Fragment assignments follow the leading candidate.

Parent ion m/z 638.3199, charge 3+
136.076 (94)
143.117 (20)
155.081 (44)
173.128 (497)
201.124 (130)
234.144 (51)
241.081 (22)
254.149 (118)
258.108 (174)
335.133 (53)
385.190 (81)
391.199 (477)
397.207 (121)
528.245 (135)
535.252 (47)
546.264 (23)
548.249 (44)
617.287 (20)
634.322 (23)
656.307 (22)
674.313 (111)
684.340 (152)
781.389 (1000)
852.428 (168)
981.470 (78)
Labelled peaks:
234.144 y2 +SK
397.207 y3 +Y
528.245 y4 +M
684.340 y6 +GV
781.389 y7 +P
391.199 y7++
852.428 y8 +A
981.470 y9 +E
201.124 b2 +SL
535.252 b5 +GNY
634.322 b6 +V
546.264 y10-H2O++
617.287 b6-NH3
674.313 b7-NH3
173.128 a2
155.081 internal PG
254.149 internal PGV
258.108 internal QE
335.133 internal GNY
385.190 internal PGVM
136.076 imm(Y)
Peptide call: SLGNYVGIQEAPGVMYSK (firm)
Modifications: none; Monoisotopic mass: 1911.9400 Da; Protein match: Tyrosine--tRNA ligase (tyrS, Q88QQ2); Position in protein: 230-247; Taxon: Pseudomonas putida; Measured neutral mass: 1911.938 Da; Order not fixed by the main ion series: S1-L2, G3-Y5, G7-Q9, G13-V14, S17-K18

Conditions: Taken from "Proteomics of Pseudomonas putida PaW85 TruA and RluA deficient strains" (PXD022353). The sample comes from Pseudomonas putida KT2440. Recorded for this sample: strain: PaW85 (KT2440 isogenic); material: whole cells; genotype: truA deletion; medium: M9 glucose + casamino acids; time: mid-log phase. Digestion protease: trypsin. Instrument of acquisition: LTQ Orbitrap XL.